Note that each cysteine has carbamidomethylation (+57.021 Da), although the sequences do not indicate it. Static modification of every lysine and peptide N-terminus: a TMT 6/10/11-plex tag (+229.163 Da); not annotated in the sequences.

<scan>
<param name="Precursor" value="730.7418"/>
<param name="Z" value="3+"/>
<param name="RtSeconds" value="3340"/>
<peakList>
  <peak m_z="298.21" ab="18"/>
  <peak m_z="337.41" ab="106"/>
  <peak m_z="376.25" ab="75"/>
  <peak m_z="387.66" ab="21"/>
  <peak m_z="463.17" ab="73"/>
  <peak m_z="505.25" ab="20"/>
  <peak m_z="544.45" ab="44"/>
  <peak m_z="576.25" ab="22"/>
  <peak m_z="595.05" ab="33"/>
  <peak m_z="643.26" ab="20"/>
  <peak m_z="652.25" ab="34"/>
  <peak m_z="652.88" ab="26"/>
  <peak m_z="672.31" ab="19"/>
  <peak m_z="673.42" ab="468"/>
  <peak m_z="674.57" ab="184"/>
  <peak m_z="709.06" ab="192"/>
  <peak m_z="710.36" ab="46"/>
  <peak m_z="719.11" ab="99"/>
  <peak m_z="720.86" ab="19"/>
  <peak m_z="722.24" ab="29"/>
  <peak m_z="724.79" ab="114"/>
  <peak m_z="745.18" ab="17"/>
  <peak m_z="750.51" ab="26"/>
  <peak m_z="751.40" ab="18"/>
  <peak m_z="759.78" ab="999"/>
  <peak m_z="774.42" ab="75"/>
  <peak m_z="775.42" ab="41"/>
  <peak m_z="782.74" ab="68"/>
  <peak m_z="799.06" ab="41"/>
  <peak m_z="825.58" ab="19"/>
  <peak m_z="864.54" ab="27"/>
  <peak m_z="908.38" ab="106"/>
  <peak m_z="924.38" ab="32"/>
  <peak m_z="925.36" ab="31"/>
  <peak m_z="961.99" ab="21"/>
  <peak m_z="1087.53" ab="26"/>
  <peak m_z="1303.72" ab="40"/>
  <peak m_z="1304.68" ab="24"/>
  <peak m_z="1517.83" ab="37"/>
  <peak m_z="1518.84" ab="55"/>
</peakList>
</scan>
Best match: FYVADVYTDLTPLSK
Estimated confidence: very high
PTMs: only the fixed ones | Molecular formula: C98[13C]8H162N18[15N]2O29 | Protein match: Endoribonuclease Dicer (DICER1, Q9UPY3) | Location: 945-959 | Species: Homo sapiens | Observed mass: 2189.204 Da | Order not shown by the fragments: F1-A4, D5-V6
Assignments:
b11++: 759.78
y4: 673.42
b10++: 709.06
y4 isotope: 674.57
precursor-H2O+++: 724.79
b14++: 908.38
y4++: 337.41
y1: 376.25
y5: 774.42
y2: 463.17
b4: 710.36
b7++: 544.45
b12-H2O++: 799.06
y5 isotope: 775.42
b9: 1303.72
b11: 1517.83
b9++: 652.25
b8++: 595.05
b6: 924.38
b13++: 864.54
b11-H2O++: 750.51
b7: 1087.53
b9 isotope: 1304.68
y3: 576.25
y5++: 387.66

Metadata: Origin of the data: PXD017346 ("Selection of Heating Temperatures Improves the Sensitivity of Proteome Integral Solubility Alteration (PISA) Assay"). Source species: Homo sapiens. Conditions of this sample: material: cell line lysate. The peptides result from digestion with trypsin. MS2 spectra: CID, acquired on Orbitrap Fusion. Fragment m/z values are accurate only to about 0.5.